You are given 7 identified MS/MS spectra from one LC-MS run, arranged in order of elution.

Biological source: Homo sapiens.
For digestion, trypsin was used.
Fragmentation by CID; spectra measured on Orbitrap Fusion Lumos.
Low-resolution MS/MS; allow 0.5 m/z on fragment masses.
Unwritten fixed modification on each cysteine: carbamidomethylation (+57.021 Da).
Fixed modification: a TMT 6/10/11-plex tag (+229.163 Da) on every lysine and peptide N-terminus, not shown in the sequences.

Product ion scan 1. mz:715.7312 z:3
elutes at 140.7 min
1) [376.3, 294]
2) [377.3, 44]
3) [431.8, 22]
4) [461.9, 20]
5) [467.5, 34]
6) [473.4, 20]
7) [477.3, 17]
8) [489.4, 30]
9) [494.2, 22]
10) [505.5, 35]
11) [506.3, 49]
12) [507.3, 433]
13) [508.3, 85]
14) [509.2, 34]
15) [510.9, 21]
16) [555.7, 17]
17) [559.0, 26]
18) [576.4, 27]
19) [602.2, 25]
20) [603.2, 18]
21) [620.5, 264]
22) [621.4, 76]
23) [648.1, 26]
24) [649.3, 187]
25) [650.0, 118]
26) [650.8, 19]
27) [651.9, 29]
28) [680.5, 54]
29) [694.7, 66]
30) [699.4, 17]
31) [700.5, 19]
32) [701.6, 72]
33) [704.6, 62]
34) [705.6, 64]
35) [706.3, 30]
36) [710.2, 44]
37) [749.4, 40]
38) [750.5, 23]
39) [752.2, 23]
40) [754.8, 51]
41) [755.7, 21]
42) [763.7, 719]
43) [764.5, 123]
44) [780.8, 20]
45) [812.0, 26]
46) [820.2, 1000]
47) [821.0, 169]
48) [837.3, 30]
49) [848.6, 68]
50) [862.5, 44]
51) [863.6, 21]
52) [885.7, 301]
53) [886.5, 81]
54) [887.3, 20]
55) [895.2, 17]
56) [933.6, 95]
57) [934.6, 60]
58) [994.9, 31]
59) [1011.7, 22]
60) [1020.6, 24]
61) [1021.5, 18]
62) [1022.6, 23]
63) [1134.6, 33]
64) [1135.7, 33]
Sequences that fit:
  QFPFLASNYEVIMK: high
Elemental formula: C96[13C]8H159N19[15N]2O25S; Theoretical neutral mass: 2144.1746 Da; Intensity explained: 70%; Bonds covered: 10 of 13; Stretches of unproven order: Q1-F2, P3-F4, E10-V11
Peak annotations:
1) [376.3, 294] y1
2) [377.3, 44] y1 iso1
3) [431.8, 22] ?
4) [461.9, 20] ?
5) [467.5, 34] ?
6) [473.4, 20] ?
7) [477.3, 17] ?
8) [489.4, 30] ?
9) [494.2, 22] ?
10) [505.5, 35] b2
11) [506.3, 49] ?
12) [507.3, 433] y2
13) [508.3, 85] y2 iso1
14) [509.2, 34] ?
15) [510.9, 21] b7++
16) [555.7, 17] ?
17) [559.0, 26] ?
18) [576.4, 27] ?
19) [602.2, 25] ?
20) [603.2, 18] ?
21) [620.5, 264] y3
22) [621.4, 76] y3 iso1
23) [648.1, 26] ?
24) [649.3, 187] b9++
25) [650.0, 118] ?
26) [650.8, 19] ?
27) [651.9, 29] ?
28) [680.5, 54] ?
29) [694.7, 66] ?
30) [699.4, 17] ?
31) [700.5, 19] ?
32) [701.6, 72] ?
33) [704.6, 62] ?
34) [705.6, 64] ?
35) [706.3, 30] ?
36) [710.2, 44] ?
37) [749.4, 40] b4
38) [750.5, 23] b4 iso1
39) [752.2, 23] ?
40) [754.8, 51] ?
41) [755.7, 21] ?
42) [763.7, 719] b11++
43) [764.5, 123] ?
44) [780.8, 20] ?
45) [812.0, 26] ?
46) [820.2, 1000] b12++
47) [821.0, 169] ?
48) [837.3, 30] ?
49) [848.6, 68] y5
50) [862.5, 44] b5
51) [863.6, 21] b5 iso1
52) [885.7, 301] b13++
53) [886.5, 81] ?
54) [887.3, 20] ?
55) [895.2, 17] ?
56) [933.6, 95] b6
57) [934.6, 60] b6 iso1
58) [994.9, 31] ?
59) [1011.7, 22] y6
60) [1020.6, 24] b7
61) [1021.5, 18] b7 iso1
62) [1022.6, 23] ?
63) [1134.6, 33] b8
64) [1135.7, 33] ?

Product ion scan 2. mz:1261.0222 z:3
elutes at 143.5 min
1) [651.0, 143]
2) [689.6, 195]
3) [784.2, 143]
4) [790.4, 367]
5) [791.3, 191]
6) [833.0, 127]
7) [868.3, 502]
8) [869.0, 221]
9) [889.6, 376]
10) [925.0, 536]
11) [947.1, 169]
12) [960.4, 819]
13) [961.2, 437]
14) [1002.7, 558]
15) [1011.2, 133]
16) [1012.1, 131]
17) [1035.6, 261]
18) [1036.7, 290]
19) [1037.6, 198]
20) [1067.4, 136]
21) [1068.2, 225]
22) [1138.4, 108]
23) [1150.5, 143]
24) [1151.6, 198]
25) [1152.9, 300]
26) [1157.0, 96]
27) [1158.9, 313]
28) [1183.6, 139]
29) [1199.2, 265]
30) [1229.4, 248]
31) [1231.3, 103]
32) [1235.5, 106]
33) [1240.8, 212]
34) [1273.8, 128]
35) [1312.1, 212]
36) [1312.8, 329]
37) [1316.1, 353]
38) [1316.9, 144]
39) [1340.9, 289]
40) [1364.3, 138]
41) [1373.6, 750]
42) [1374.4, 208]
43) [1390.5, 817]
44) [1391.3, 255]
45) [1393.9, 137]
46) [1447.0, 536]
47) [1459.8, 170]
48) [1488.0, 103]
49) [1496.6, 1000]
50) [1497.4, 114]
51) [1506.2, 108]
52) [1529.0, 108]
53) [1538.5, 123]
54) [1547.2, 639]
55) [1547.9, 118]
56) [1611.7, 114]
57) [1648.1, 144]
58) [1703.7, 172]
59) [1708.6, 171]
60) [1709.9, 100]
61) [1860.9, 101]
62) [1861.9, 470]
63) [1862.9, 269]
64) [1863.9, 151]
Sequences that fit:
  KILGQEGDASYLASEISTWDGVIVTPSEK: fairly high
Elemental formula: C161[13C]12H277N36[15N]3O54; Theoretical neutral mass: 3780.0442 Da; Intensity explained: 39%; Bonds covered: 11 of 28; Stretches of unproven order: K1-E15, S17-T18, P26-E28
Peak annotations:
1) [651.0, 143] ?
2) [689.6, 195] y4
3) [784.2, 143] ?
4) [790.4, 367] y5
5) [791.3, 191] y5 iso1
6) [833.0, 127] ?
7) [868.3, 502] ?
8) [869.0, 221] ?
9) [889.6, 376] y6
10) [925.0, 536] ?
11) [947.1, 169] ?
12) [960.4, 819] ?
13) [961.2, 437] ?
14) [1002.7, 558] y7
15) [1011.2, 133] b15++
16) [1012.1, 131] ?
17) [1035.6, 261] ?
18) [1036.7, 290] ?
19) [1037.6, 198] ?
20) [1067.4, 136] ?
21) [1068.2, 225] ?
22) [1138.4, 108] ?
23) [1150.5, 143] ?
24) [1151.6, 198] ?
25) [1152.9, 300] b18-H2O++
26) [1157.0, 96] ?
27) [1158.9, 313] y9
28) [1183.6, 139] ?
29) [1199.2, 265] ?
30) [1229.4, 248] ?
31) [1231.3, 103] ?
32) [1235.5, 106] ?
33) [1240.8, 212] ?
34) [1273.8, 128] y10
35) [1312.1, 212] b20++
36) [1312.8, 329] ?
37) [1316.1, 353] ?
38) [1316.9, 144] ?
39) [1340.9, 289] b21++
40) [1364.3, 138] ?
41) [1373.6, 750] ?
42) [1374.4, 208] ?
43) [1390.5, 817] b22++
44) [1391.3, 255] ?
45) [1393.9, 137] ?
46) [1447.0, 536] b23++
47) [1459.8, 170] y11
48) [1488.0, 103] ?
49) [1496.6, 1000] b24++
50) [1497.4, 114] ?
51) [1506.2, 108] ?
52) [1529.0, 108] ?
53) [1538.5, 123] ?
54) [1547.2, 639] b25++
55) [1547.9, 118] ?
56) [1611.7, 114] ?
57) [1648.1, 144] y13
58) [1703.7, 172] b28++
59) [1708.6, 171] ?
60) [1709.9, 100] ?
61) [1860.9, 101] ?
62) [1861.9, 470] ?
63) [1862.9, 269] ?
64) [1863.9, 151] ?

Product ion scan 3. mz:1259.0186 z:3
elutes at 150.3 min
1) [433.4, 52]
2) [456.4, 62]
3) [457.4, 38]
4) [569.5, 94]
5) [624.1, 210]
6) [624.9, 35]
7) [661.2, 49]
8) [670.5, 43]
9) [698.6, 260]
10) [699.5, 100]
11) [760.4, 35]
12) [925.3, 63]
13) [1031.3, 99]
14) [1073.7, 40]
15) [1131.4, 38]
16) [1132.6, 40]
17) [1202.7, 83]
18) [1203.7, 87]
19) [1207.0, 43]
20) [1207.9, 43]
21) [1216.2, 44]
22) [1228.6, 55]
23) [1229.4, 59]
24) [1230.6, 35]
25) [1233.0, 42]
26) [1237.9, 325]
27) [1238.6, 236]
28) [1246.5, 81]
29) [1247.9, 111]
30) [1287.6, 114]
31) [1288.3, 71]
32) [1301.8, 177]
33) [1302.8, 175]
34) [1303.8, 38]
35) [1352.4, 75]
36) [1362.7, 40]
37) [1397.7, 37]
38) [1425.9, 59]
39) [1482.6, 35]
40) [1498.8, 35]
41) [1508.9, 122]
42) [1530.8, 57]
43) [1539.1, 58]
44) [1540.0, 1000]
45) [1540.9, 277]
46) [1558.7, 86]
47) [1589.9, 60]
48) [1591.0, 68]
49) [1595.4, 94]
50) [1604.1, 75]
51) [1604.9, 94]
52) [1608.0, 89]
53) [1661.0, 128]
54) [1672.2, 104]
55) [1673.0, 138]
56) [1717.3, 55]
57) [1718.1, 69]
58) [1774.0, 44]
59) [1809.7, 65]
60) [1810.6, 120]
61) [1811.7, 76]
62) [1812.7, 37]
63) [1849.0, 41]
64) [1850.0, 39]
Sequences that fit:
  LLLEPMFEVPNSDIVCVEVDKEVVEGK: high
Elemental formula: C161[13C]12H283N34[15N]3O51S2; Theoretical neutral mass: 3774.0444 Da; Intensity explained: 37%; Bonds covered: 12 of 26; Stretches of unproven order: L1-L2, P5-F7, P10-D13, I14-V15, C16-V17, E18-D20, K21-E22, V23-E25, G26-K27
Peak annotations:
1) [433.4, 52] y2
2) [456.4, 62] b2
3) [457.4, 38] ?
4) [569.5, 94] b3
5) [624.1, 210] y7++
6) [624.9, 35] ?
7) [661.2, 49] ?
8) [670.5, 43] a4
9) [698.6, 260] b4
10) [699.5, 100] b4 iso1
11) [760.4, 35] y5
12) [925.3, 63] y12++
13) [1031.3, 99] y14++
14) [1073.7, 40] b7
15) [1131.4, 38] ?
16) [1132.6, 40] ?
17) [1202.7, 83] b8
18) [1203.7, 87] ?
19) [1207.0, 43] ?
20) [1207.9, 43] ?
21) [1216.2, 44] ?
22) [1228.6, 55] ?
23) [1229.4, 59] ?
24) [1230.6, 35] ?
25) [1233.0, 42] ?
26) [1237.9, 325] y18++
27) [1238.6, 236] ?
28) [1246.5, 81] ?
29) [1247.9, 111] ?
30) [1287.6, 114] y19++
31) [1288.3, 71] ?
32) [1301.8, 177] b9
33) [1302.8, 175] b9 iso1
34) [1303.8, 38] ?
35) [1352.4, 75] ?
36) [1362.7, 40] ?
37) [1397.7, 37] ?
38) [1425.9, 59] ?
39) [1482.6, 35] ?
40) [1498.8, 35] ?
41) [1508.9, 122] ?
42) [1530.8, 57] ?
43) [1539.1, 58] ?
44) [1540.0, 1000] ?
45) [1540.9, 277] ?
46) [1558.7, 86] ?
47) [1589.9, 60] y10
48) [1591.0, 68] y10 iso1
49) [1595.4, 94] ?
50) [1604.1, 75] y24++
51) [1604.9, 94] ?
52) [1608.0, 89] ?
53) [1661.0, 128] ?
54) [1672.2, 104] b25++
55) [1673.0, 138] ?
56) [1717.3, 55] ?
57) [1718.1, 69] ?
58) [1774.0, 44] ?
59) [1809.7, 65] ?
60) [1810.6, 120] ?
61) [1811.7, 76] ?
62) [1812.7, 37] ?
63) [1849.0, 41] y12
64) [1850.0, 39] y12 iso1

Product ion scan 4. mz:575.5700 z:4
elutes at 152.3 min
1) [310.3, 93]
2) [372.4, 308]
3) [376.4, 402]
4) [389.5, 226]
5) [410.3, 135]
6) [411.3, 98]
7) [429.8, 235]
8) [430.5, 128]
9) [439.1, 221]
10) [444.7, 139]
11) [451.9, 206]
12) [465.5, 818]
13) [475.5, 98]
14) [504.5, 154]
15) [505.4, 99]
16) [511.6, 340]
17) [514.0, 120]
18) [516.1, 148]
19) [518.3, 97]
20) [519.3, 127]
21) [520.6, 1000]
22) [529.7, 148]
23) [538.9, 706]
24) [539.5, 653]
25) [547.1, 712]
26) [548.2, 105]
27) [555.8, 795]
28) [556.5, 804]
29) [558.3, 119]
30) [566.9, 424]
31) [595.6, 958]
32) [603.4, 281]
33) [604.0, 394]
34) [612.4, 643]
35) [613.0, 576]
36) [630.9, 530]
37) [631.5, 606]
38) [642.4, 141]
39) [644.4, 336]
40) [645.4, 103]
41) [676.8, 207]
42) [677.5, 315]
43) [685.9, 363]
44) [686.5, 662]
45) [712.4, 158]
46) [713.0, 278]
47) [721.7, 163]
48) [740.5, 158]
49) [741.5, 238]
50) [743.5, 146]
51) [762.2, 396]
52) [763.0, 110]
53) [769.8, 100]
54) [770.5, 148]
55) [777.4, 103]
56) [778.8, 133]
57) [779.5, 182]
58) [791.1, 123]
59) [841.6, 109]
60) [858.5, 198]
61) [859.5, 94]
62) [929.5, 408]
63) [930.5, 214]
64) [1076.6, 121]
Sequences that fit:
  VLSDVDAFIAYVGTDQK: high
Elemental formula: C99[13C]8H169N21[15N]2O32; Theoretical neutral mass: 2298.2513 Da; Intensity explained: 43%; Bonds covered: 12 of 16; Stretches of unproven order: V1-D4, G13-T14
Peak annotations:
1) [310.3, 93] y3++
2) [372.4, 308] ?
3) [376.4, 402] y1
4) [389.5, 226] y5++
5) [410.3, 135] ?
6) [411.3, 98] ?
7) [429.8, 235] ?
8) [430.5, 128] ?
9) [439.1, 221] y6++
10) [444.7, 139] ?
11) [451.9, 206] ?
12) [465.5, 818] ?
13) [475.5, 98] ?
14) [504.5, 154] y2
15) [505.4, 99] ?
16) [511.6, 340] ?
17) [514.0, 120] ?
18) [516.1, 148] ?
19) [518.3, 97] ?
20) [519.3, 127] ?
21) [520.6, 1000] y7++
22) [529.7, 148] ?
23) [538.9, 706] b8++
24) [539.5, 653] ?
25) [547.1, 712] ?
26) [548.2, 105] ?
27) [555.8, 795] y8++
28) [556.5, 804] ?
29) [558.3, 119] ?
30) [566.9, 424] ?
31) [595.6, 958] b9++
32) [603.4, 281] ?
33) [604.0, 394] ?
34) [612.4, 643] y9++
35) [613.0, 576] ?
36) [630.9, 530] b10++
37) [631.5, 606] ?
38) [642.4, 141] ?
39) [644.4, 336] b4
40) [645.4, 103] b4 iso1
41) [676.8, 207] ?
42) [677.5, 315] ?
43) [685.9, 363] y10++
44) [686.5, 662] ?
45) [712.4, 158] b11++ or y11-H2O++
46) [713.0, 278] ?
47) [721.7, 163] y11++
48) [740.5, 158] ?
49) [741.5, 238] ?
50) [743.5, 146] b5
51) [762.2, 396] b12++
52) [763.0, 110] ?
53) [769.8, 100] ?
54) [770.5, 148] ?
55) [777.4, 103] y5
56) [778.8, 133] ?
57) [779.5, 182] ?
58) [791.1, 123] ?
59) [841.6, 109] ?
60) [858.5, 198] b6
61) [859.5, 94] b6 iso1
62) [929.5, 408] b7 or y15++
63) [930.5, 214] ?
64) [1076.6, 121] b8

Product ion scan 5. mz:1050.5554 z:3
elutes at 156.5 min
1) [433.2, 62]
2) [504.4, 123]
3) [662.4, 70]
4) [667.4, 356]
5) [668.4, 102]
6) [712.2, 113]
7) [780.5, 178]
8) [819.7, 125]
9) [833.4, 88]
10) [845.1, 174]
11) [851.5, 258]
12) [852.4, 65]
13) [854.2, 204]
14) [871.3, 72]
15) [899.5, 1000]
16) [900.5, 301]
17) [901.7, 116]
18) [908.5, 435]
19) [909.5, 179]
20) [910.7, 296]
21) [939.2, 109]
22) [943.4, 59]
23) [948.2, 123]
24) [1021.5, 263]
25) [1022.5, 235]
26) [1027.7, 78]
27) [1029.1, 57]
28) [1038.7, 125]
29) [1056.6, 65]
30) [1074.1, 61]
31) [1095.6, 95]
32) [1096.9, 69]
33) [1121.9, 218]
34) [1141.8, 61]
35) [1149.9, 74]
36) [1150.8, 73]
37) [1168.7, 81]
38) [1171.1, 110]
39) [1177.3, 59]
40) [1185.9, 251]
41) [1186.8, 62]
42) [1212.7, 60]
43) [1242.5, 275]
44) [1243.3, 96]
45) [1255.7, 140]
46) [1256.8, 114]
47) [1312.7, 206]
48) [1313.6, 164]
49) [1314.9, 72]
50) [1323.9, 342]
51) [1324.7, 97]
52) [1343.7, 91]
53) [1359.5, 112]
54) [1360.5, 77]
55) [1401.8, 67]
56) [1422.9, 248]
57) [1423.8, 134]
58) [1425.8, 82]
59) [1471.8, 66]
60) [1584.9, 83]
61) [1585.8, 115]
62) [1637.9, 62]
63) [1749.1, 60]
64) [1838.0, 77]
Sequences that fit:
  ALEEAGVPVDLVGGTSIGSFIGALYAEER: high
Elemental formula: C138[13C]4H226N33[15N]O46; Theoretical neutral mass: 3148.6495 Da; Intensity explained: 74%; Bonds covered: 16 of 28; Stretches of unproven order: A1-V7, P8-V9, D10-L11, G13-T15, E27-R29
Peak annotations:
1) [433.2, 62] y3
2) [504.4, 123] y4
3) [662.4, 70] b11++
4) [667.4, 356] y5
5) [668.4, 102] y5 iso1
6) [712.2, 113] b12++
7) [780.5, 178] y6
8) [819.7, 125] b15++
9) [833.4, 88] y7-H2O
10) [845.1, 174] ?
11) [851.5, 258] y7
12) [852.4, 65] y7 iso1
13) [854.2, 204] b16-H2O++
14) [871.3, 72] ?
15) [899.5, 1000] b7
16) [900.5, 301] b7 iso1
17) [901.7, 116] ?
18) [908.5, 435] y8
19) [909.5, 179] y8 iso1
20) [910.7, 296] b17-H2O++
21) [939.2, 109] b18-H2O++
22) [943.4, 59] ?
23) [948.2, 123] b18++
24) [1021.5, 263] y9
25) [1022.5, 235] ?
26) [1027.7, 78] ?
27) [1029.1, 57] ?
28) [1038.7, 125] ?
29) [1056.6, 65] ?
30) [1074.1, 61] ?
31) [1095.6, 95] b9
32) [1096.9, 69] ?
33) [1121.9, 218] b21++
34) [1141.8, 61] ?
35) [1149.9, 74] ?
36) [1150.8, 73] ?
37) [1168.7, 81] y10
38) [1171.1, 110] ?
39) [1177.3, 59] ?
40) [1185.9, 251] b23++
41) [1186.8, 62] ?
42) [1212.7, 60] ?
43) [1242.5, 275] b24++
44) [1243.3, 96] ?
45) [1255.7, 140] y11
46) [1256.8, 114] y11 iso1
47) [1312.7, 206] y12
48) [1313.6, 164] y12 iso1
49) [1314.9, 72] b25-H2O++
50) [1323.9, 342] b25++
51) [1324.7, 97] ?
52) [1343.7, 91] ?
53) [1359.5, 112] b26++
54) [1360.5, 77] ?
55) [1401.8, 67] ?
56) [1422.9, 248] b12
57) [1423.8, 134] ?
58) [1425.8, 82] y13
59) [1471.8, 66] ?
60) [1584.9, 83] ?
61) [1585.8, 115] ?
62) [1637.9, 62] b15
63) [1749.1, 60] ?
64) [1838.0, 77] b17

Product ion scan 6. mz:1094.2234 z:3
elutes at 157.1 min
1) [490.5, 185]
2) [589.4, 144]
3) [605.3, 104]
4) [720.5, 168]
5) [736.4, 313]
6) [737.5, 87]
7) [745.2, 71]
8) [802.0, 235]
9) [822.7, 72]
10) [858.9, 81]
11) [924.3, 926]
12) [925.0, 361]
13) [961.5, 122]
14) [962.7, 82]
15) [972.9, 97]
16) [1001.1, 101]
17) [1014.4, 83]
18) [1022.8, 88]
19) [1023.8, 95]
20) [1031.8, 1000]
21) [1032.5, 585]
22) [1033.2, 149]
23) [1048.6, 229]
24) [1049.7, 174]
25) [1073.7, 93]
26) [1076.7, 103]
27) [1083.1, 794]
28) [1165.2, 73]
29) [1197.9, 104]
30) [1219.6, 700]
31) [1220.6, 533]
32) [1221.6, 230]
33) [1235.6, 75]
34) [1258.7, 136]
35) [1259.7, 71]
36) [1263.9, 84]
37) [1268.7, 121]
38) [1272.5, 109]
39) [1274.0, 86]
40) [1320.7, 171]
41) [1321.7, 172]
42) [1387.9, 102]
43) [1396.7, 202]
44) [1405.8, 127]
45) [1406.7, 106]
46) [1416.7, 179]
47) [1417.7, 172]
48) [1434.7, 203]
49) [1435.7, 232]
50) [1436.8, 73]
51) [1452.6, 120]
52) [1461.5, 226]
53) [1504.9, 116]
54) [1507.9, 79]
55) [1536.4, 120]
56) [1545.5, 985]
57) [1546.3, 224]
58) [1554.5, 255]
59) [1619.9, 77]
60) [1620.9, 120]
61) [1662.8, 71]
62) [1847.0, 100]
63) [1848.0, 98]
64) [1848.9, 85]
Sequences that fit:
  FLDMPQSPLFTLNLNTPESWMVESVR: high
Elemental formula: C146[13C]4H231N34[15N]O43S2; Theoretical neutral mass: 3279.6511 Da; Intensity explained: 49%; Bonds covered: 12 of 25; Stretches of unproven order: F1-D3, P5-Q6, P8-L9, T11-L12, N13-L14, P17-W20, V22-R26
Peak annotations:
1) [490.5, 185] b2 or y4
2) [589.4, 144] y5
3) [605.3, 104] b3
4) [720.5, 168] y6
5) [736.4, 313] b4
6) [737.5, 87] b4 iso1
7) [745.2, 71] ?
8) [802.0, 235] ?
9) [822.7, 72] y14-H2O++
10) [858.9, 81] ?
11) [924.3, 926] b14++
12) [925.0, 361] ?
13) [961.5, 122] b6
14) [962.7, 82] b6 iso1
15) [972.9, 97] ?
16) [1001.1, 101] ?
17) [1014.4, 83] ?
18) [1022.8, 88] b16-H2O++
19) [1023.8, 95] ?
20) [1031.8, 1000] b16++
21) [1032.5, 585] ?
22) [1033.2, 149] ?
23) [1048.6, 229] b7
24) [1049.7, 174] b7 iso1
25) [1073.7, 93] ?
26) [1076.7, 103] ?
27) [1083.1, 794] ?
28) [1165.2, 73] ?
29) [1197.9, 104] ?
30) [1219.6, 700] y10
31) [1220.6, 533] y10 iso1
32) [1221.6, 230] ?
33) [1235.6, 75] ?
34) [1258.7, 136] b9
35) [1259.7, 71] b9 iso1
36) [1263.9, 84] ?
37) [1268.7, 121] ?
38) [1272.5, 109] ?
39) [1274.0, 86] ?
40) [1320.7, 171] y11
41) [1321.7, 172] y11 iso1
42) [1387.9, 102] ?
43) [1396.7, 202] ?
44) [1405.8, 127] b10
45) [1406.7, 106] b10 iso1
46) [1416.7, 179] y12-H2O
47) [1417.7, 172] y12-H2O iso1
48) [1434.7, 203] y12
49) [1435.7, 232] ?
50) [1436.8, 73] ?
51) [1452.6, 120] ?
52) [1461.5, 226] ?
53) [1504.9, 116] ?
54) [1507.9, 79] ?
55) [1536.4, 120] ?
56) [1545.5, 985] ?
57) [1546.3, 224] ?
58) [1554.5, 255] ?
59) [1619.9, 77] b12
60) [1620.9, 120] ?
61) [1662.8, 71] ?
62) [1847.0, 100] b14
63) [1848.0, 98] b14 iso1
64) [1848.9, 85] ?

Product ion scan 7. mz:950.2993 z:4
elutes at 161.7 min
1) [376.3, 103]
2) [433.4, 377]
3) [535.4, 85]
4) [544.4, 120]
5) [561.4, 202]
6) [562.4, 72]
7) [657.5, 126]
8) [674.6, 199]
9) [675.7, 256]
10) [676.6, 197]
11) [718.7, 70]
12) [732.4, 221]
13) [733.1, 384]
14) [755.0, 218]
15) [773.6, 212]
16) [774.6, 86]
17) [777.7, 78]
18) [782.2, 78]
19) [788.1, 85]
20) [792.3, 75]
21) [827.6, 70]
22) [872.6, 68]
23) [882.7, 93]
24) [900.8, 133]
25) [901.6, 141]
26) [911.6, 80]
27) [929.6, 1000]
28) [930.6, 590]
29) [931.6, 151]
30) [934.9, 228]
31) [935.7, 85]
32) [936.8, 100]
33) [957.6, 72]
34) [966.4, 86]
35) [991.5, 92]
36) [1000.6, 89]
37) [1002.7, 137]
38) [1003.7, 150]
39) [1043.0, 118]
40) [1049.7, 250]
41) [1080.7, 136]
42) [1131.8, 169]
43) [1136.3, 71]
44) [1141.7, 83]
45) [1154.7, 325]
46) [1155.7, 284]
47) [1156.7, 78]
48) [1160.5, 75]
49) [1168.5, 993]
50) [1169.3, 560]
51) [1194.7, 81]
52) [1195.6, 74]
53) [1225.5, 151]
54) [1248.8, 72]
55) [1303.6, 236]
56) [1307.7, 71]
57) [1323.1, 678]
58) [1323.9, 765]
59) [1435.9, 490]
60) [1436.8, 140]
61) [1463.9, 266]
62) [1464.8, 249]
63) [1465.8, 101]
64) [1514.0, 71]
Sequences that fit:
  GSGLLGSQPQPVIPASVIPEELISQAQVVLQGK: fairly high
Elemental formula: C165[13C]8H291N41[15N]2O51; Theoretical neutral mass: 3797.1708 Da; Intensity explained: 50%; Bonds covered: 14 of 32; Stretches of unproven order: G1-L4, G6-Q8, P9-Q10, P11-I13, P14-V17, P19-A26
Peak annotations:
1) [376.3, 103] y1
2) [433.4, 377] y2
3) [535.4, 85] ?
4) [544.4, 120] b4
5) [561.4, 202] y3
6) [562.4, 72] y3 iso1
7) [657.5, 126] b5
8) [674.6, 199] y4
9) [675.7, 256] ?
10) [676.6, 197] ?
11) [718.7, 70] ?
12) [732.4, 221] ?
13) [733.1, 384] ?
14) [755.0, 218] ?
15) [773.6, 212] y5
16) [774.6, 86] y5 iso1
17) [777.7, 78] ?
18) [782.2, 78] ?
19) [788.1, 85] ?
20) [792.3, 75] ?
21) [827.6, 70] ?
22) [872.6, 68] y6
23) [882.7, 93] ?
24) [900.8, 133] b17-H2O++
25) [901.6, 141] a8
26) [911.6, 80] b8-H2O
27) [929.6, 1000] b8
28) [930.6, 590] b8 iso1
29) [931.6, 151] ?
30) [934.9, 228] y15++
31) [935.7, 85] ?
32) [936.8, 100] ?
33) [957.6, 72] ?
34) [966.4, 86] b18++
35) [991.5, 92] y16++
36) [1000.6, 89] y7
37) [1002.7, 137] ?
38) [1003.7, 150] ?
39) [1043.0, 118] ?
40) [1049.7, 250] ?
41) [1080.7, 136] ?
42) [1131.8, 169] ?
43) [1136.3, 71] ?
44) [1141.7, 83] ?
45) [1154.7, 325] b10
46) [1155.7, 284] b10 iso1
47) [1156.7, 78] ?
48) [1160.5, 75] ?
49) [1168.5, 993] y20++
50) [1169.3, 560] ?
51) [1194.7, 81] ?
52) [1195.6, 74] ?
53) [1225.5, 151] ?
54) [1248.8, 72] ?
55) [1303.6, 236] ?
56) [1307.7, 71] ?
57) [1323.1, 678] y23++
58) [1323.9, 765] ?
59) [1435.9, 490] ?
60) [1436.8, 140] ?
61) [1463.9, 266] b13 or b27++
62) [1464.8, 249] ?
63) [1465.8, 101] ?
64) [1514.0, 71] ?